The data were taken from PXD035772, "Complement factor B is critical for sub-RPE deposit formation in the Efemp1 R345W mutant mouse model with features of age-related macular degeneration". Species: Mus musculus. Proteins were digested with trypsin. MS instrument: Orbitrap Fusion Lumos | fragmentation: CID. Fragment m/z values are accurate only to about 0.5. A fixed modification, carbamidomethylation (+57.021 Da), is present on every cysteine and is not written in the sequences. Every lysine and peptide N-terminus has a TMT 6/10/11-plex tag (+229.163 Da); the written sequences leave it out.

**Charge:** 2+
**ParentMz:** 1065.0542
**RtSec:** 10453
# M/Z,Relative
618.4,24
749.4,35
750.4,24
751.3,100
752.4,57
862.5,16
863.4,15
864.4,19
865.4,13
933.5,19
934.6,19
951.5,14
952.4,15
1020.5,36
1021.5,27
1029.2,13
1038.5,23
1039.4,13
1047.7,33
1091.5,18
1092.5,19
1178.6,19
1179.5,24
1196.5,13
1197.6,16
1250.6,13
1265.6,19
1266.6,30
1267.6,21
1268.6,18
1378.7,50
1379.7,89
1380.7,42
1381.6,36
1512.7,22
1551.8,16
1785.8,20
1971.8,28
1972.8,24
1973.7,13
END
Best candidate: DSFGDLSSASAIMGNAK
Conf.: confident
Molecular formula: C85[13C]8H151N21[15N]2O31S | Calculated mass: 2128.0876 Da | Mass error: +2.9 ppm | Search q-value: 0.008 | Peptide ends: one end was not made by the enzyme
Peaks accounted for: 751.3 (b5), 752.4 (b5 isotope), 1378.7 (y12), 1020.5 (y8), 749.4 (y5), 1021.5 (y8 isotope), 618.4 (y4), 1038.5 (b8), 1267.6 (b11), 933.5 (y7), 1265.6 (y11), 864.4 (b6), 1178.6 (y10), 1091.5 (b9-H2O or y9), 1268.6 (b11 isotope), 862.5 (y6), 951.5 (b7), 1039.4 (b8 isotope), 1196.5 (b10), 865.4 (b6 isotope)